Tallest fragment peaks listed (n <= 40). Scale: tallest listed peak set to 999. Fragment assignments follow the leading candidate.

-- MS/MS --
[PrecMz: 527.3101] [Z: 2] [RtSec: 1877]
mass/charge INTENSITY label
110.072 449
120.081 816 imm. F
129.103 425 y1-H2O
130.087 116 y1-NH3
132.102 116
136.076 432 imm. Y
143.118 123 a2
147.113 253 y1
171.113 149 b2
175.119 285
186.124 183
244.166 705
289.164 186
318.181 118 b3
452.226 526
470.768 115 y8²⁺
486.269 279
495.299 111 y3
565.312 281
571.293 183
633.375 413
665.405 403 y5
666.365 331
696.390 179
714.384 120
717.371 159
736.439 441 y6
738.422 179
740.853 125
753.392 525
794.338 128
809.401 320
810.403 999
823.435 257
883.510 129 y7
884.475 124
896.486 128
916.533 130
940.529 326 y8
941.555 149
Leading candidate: LGFAGLK(cam)YK (moderate)
Precursor neutral mass: 1052.606 Da

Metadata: Protease for the digest: trypsin. The fragmentation method was HCD, and the measurements were made on Orbitrap Fusion Lumos.